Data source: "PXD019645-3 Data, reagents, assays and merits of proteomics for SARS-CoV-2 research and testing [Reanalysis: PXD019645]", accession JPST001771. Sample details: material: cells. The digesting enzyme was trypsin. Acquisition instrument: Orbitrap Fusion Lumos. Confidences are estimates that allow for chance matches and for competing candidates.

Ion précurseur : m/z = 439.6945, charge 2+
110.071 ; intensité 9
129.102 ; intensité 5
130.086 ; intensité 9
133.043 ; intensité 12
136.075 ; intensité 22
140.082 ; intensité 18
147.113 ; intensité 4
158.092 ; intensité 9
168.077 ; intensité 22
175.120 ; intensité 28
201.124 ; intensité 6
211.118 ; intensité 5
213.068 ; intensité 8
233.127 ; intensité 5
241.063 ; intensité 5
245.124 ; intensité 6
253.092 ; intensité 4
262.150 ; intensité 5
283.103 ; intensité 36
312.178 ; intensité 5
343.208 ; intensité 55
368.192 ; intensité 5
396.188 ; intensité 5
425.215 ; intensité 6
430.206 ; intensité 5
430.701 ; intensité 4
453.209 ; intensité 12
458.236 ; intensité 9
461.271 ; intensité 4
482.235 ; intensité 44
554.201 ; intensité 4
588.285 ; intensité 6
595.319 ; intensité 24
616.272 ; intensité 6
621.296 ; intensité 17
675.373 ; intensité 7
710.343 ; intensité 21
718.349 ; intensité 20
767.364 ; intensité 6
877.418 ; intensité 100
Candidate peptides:
1. C(cam)PYDPAR, probability 99%
Formula: C37H55N11O12S
Calculated monoisotopic mass: 877.3752 Da
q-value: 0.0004
Measured neutral mass: 877.374 Da
Peak assignments: 133.043 a1, 136.075 imm(Y), 158.092 y1-NH3, 175.120 y1, 343.208 y3, 458.236 y4, 621.296 y5, 718.349 y6